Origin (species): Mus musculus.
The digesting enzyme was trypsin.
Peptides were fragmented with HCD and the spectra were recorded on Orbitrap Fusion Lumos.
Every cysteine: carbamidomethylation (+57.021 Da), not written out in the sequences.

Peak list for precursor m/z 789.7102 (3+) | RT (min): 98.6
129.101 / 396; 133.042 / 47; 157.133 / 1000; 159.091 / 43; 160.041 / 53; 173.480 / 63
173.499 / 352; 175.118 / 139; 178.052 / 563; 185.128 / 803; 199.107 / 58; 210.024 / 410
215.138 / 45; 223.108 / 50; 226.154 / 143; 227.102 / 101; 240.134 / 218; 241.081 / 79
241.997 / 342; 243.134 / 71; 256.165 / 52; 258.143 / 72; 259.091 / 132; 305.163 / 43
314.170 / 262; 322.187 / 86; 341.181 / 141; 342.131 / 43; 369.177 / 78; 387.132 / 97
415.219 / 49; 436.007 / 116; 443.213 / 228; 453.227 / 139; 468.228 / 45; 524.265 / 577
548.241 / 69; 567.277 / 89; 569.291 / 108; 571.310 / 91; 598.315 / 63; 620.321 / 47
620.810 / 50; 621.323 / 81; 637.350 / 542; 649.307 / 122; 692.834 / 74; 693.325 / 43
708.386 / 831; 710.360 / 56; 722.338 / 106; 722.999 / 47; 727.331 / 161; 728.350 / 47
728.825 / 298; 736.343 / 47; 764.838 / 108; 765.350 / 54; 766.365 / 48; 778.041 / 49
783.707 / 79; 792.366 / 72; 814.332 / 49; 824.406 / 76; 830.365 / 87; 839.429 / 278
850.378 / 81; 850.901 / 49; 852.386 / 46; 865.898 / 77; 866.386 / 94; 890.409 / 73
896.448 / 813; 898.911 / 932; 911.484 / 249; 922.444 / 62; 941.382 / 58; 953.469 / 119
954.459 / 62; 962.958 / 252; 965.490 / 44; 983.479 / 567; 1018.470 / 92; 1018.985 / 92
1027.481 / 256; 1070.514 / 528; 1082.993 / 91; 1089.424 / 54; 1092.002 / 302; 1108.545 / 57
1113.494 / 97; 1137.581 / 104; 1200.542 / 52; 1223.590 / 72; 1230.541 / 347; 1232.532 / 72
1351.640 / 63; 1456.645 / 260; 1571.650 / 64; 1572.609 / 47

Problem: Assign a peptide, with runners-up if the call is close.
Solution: ALEEKPKDPECSSGMAIAMFR [0.99]

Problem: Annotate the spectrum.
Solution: immonium C(cam) 133.042 | a(2) 157.133 | y(1) 175.118 | b(2) 185.128 | internal PE-CO 199.107 | internal LE-CO 215.138 | internal KP 226.154 | internal PE 227.102 | internal EK-H2O 240.134 | internal EE-H2O 241.081 | internal LE 243.134 | internal AIA 256.165 | internal EK 258.143 | internal EE 259.091 | y(2)-NH3 305.163 | b(3) 314.170 | y(2) 322.187 | internal PKD 341.181 | internal DPE 342.131 | internal PEC 387.132 | a(4) 415.219 | b(4) 443.213 | y(3) 453.227 | y(4) 524.265 | internal PKDPE 567.277 | b(10)^2 569.291 | b(5) 571.310 | y(5)-NH3 620.321 | y(5) 637.350 | b(11)^2 649.307 | b(12)^2 692.834 | y(6) 708.386 | b(13)-H2O^2 727.331 | y(13)^2 728.825 | b(13)^2 736.343 | b(14)^2 764.838 | precursor-H2O^3 783.707 | b(15)^2 830.365 | y(7) 839.429 | y(15)^2 850.378 | b(16)^2 865.898 | y(16)-NH3^2 890.409 | y(8) 896.448 | y(16)^2 898.911 | b(8) 911.484 | b(17)^2 922.444 | y(17)-NH3^2 954.459 | y(17)^2 962.958 | y(9) 983.479 | y(18)-H2O^2 1018.470 | y(18)^2 1027.481 | y(10) 1070.514 | y(19)-H2O^2 1082.993 | y(19)^2 1092.002 | b(10) 1137.581 | y(11) 1230.541 | y(13) 1456.645 | y(14) 1571.650